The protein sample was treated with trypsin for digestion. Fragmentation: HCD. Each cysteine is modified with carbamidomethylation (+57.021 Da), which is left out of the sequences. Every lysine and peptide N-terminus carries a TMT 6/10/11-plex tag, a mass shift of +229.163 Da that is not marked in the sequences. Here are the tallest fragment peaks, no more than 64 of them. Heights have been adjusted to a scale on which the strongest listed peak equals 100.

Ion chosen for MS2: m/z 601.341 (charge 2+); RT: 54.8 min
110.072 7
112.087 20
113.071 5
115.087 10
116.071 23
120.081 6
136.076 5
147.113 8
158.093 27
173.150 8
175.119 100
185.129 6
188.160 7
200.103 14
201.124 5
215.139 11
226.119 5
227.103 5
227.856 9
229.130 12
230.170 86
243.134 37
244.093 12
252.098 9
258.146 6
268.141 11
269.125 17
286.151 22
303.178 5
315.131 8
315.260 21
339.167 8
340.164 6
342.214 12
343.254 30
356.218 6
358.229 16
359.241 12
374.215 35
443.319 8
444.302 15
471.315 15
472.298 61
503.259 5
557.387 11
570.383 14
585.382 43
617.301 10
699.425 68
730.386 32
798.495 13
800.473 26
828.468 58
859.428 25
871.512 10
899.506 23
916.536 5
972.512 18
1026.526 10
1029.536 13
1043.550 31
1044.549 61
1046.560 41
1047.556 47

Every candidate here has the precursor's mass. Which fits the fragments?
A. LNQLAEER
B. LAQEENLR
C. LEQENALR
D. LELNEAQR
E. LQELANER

Choice D, LELNEAQR. Per candidate, the matched b and y ions number 3 for A, 3 for B, 6 for C, 13 for D and 4 for E.

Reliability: 0.99
Annotated peaks:
y1 175.119
y2 303.178
y3 374.215
y4 503.259
y5 617.301
y6 730.386
y7 859.428
b1 343.254
b2 472.298
b3 585.382
b4 699.425
b5 828.468
b6 899.506
y1-NH3 158.093
y2-NH3 286.151
a1 315.260
a2 444.302
a3 557.387
a5 800.473
a6 871.512
AQ internal 200.103
EL-CO internal 215.139
EL internal 243.134
NE internal 244.093
NEA internal 315.131
Imm-R-NH3 112.087
whole tag 230.170